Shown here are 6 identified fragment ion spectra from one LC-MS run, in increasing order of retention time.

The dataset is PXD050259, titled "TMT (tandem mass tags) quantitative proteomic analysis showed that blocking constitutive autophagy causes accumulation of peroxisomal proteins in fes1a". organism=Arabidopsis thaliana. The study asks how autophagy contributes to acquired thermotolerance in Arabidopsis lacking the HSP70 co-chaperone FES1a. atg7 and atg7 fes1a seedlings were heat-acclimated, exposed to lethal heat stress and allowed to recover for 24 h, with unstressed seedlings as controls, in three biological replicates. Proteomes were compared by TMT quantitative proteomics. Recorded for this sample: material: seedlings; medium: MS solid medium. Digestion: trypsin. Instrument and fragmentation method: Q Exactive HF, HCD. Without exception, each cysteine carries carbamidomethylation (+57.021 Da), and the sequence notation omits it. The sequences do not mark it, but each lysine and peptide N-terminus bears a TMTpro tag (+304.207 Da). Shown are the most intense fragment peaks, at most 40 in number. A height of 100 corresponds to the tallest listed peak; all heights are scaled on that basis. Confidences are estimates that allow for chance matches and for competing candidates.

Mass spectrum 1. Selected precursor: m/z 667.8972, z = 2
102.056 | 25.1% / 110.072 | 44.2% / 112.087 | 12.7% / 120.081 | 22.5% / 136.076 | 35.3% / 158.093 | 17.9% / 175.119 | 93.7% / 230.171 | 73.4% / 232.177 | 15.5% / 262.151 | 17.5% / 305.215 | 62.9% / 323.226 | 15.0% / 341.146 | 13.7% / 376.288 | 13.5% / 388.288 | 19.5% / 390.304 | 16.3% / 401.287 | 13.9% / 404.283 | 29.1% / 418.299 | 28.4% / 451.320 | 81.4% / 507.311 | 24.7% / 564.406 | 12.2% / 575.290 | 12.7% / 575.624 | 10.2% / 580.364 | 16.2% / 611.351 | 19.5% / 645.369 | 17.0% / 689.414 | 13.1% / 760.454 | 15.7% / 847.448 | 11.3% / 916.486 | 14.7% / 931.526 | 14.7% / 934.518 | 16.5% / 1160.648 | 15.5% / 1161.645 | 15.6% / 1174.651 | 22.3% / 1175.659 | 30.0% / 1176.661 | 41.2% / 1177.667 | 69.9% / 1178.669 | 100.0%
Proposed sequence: VVSGSAEIIR (prob. 90%)
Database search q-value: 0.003
Peak assignments: 175.12: y1 +R, 401.29: y3 +II, 931.53: y9, 404.28: b1 +V, 934.52: b7, 158.09: y1-NH3, 376.29: a1, 102.06: immonium E, 112.09: immonium R-NH3, 305.22: whole tag

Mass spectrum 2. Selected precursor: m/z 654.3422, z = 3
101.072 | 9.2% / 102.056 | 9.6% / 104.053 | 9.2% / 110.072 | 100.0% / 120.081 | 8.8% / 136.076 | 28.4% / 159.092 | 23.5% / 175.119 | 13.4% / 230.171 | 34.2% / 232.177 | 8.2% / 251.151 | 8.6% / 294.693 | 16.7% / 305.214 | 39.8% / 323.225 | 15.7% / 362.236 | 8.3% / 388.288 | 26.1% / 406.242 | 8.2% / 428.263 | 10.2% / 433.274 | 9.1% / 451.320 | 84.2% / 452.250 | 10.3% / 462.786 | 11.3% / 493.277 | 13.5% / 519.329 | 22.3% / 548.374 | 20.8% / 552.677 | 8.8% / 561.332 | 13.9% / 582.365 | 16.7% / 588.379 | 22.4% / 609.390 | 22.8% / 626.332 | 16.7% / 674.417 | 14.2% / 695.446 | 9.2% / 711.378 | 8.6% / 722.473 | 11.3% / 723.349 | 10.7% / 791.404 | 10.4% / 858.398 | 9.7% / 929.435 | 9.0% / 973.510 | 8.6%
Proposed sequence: YMDSGAVDMVHK (prob. 90%)
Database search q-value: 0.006
Peak assignments: 451.32: y1 +K, 588.38: y2 +H, 294.69: y2++, 858.40: b5, 929.44: b6 +A, 104.05: immonium M, 110.07: immonium H, 136.08: immonium Y, 305.21: whole tag

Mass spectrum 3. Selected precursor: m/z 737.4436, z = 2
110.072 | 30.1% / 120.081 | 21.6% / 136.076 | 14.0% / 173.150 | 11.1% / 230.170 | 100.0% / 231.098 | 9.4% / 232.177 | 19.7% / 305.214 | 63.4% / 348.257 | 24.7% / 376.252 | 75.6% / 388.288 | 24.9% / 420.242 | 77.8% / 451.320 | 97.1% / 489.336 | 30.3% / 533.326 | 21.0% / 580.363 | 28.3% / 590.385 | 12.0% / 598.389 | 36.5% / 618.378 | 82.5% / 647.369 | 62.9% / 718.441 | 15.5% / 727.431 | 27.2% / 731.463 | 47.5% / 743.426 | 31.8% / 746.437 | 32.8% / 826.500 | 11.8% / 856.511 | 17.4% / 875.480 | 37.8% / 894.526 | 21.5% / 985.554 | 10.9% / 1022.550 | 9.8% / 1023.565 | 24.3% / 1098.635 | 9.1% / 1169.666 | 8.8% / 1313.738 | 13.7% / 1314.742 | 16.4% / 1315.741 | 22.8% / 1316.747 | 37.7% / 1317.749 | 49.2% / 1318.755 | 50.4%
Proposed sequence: ALELYEK (prob. 99%)
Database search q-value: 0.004
Peak assignments: 451.32: y1 +K, 580.36: y2 +E, 743.43: y3 +Y, 856.51: y4 +L, 985.55: y5 +E, 1098.64: y6 +L, 376.25: b1 +A, 489.34: b2 +L, 618.38: b3 +E, 731.46: b4 +L, 894.53: b5 +Y, 1023.57: b6 +E, 420.24: y4-NH3++, 348.26: a1, 590.39: a3, 136.08: immonium Y, 305.21: whole tag

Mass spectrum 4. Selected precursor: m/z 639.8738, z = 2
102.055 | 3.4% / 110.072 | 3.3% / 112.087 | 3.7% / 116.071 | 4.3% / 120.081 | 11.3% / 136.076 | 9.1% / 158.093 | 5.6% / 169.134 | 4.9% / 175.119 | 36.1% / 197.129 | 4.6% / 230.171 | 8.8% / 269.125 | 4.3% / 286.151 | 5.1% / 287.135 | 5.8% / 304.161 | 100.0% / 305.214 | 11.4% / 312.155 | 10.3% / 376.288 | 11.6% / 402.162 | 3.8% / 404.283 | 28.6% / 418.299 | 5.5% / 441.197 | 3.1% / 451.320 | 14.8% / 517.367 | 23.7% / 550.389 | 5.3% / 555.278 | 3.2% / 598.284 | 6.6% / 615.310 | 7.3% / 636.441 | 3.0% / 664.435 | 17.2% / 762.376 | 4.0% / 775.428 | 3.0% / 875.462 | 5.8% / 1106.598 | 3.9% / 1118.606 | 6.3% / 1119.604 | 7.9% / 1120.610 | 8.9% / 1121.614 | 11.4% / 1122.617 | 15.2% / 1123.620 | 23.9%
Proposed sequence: VIFPVDER (prob. 99%)
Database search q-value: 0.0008
Peak assignments: 175.12: y1 +R, 304.16: y2 +E, 615.31: y5 +PVD, 762.38: y6 +F, 875.46: y7 +I, 404.28: b1 +V, 517.37: b2 +I, 664.44: b3 +F, 158.09: y1-NH3, 286.15: y2-H2O, 287.14: y2-NH3, 402.16: y3-NH3, 598.28: y5-NH3, 376.29: a1, 636.44: a3, 169.13: int. PV-CO, 197.13: int. PV, 312.16: int. PVD, 441.20: int. PVDE, 102.06: immonium E, 112.09: immonium R-NH3, 120.08: immonium F, 305.21: whole tag

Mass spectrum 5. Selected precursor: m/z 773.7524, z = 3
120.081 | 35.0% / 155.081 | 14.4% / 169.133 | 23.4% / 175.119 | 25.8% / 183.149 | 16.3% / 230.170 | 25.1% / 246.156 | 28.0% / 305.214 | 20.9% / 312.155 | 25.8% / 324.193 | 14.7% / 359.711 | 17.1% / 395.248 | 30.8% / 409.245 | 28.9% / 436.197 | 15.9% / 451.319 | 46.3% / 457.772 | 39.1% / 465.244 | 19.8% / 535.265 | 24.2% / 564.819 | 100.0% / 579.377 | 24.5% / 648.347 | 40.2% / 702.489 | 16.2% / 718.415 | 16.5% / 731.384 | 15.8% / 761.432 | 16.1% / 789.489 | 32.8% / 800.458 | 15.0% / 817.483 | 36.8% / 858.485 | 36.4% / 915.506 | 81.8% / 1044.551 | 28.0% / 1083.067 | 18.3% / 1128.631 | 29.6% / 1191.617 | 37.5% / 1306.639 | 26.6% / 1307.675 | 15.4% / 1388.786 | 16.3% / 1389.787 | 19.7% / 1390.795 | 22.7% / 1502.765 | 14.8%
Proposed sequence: RGEAVPVDFEGPILVCTR (prob. 99%)
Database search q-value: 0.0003
Peak assignments: 175.12: y1 +R, 436.20: y3 +CT, 535.27: y4 +V, 648.35: y5 +L, 761.43: y6 +I, 858.49: y7 +P, 915.51: y8 +G, 1044.55: y9 +E, 1191.62: y10 +F, 1306.64: y11 +D, 1502.77: y13 +PV, 324.19: b3++ +RGE, 718.42: b4 +A, 359.71: b4++, 817.48: b5 +V, 409.25: b5++, 457.77: b6++ +P, 1128.63: b8 +VD, 564.82: b8++, 731.38: b11++ +FEG, 800.46: b5-NH3, 789.49: a5, 155.08: int. GP, 312.16: int. PVD, 120.08: immonium F, 305.21: whole tag

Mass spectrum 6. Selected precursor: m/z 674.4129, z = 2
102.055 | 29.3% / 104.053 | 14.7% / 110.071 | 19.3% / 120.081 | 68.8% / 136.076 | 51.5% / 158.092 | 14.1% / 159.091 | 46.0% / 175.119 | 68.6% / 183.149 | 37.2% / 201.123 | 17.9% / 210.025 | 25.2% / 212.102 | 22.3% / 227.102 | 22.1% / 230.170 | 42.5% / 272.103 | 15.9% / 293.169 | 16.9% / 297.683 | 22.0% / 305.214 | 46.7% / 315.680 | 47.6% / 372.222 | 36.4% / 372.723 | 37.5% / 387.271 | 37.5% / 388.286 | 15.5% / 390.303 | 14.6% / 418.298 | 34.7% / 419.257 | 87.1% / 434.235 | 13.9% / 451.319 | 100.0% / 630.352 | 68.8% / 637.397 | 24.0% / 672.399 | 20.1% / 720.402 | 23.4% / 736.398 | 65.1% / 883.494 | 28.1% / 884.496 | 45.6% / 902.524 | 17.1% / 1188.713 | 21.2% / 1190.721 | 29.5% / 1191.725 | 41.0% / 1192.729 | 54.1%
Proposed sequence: LVTVEDIVR (prob. 90%)
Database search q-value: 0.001
Peak assignments: 175.12: y1 +R, 387.27: y3 +IV, 418.30: b1 +L, 158.09: y1-NH3, 390.30: a1, 102.06: immonium E, 305.21: whole tag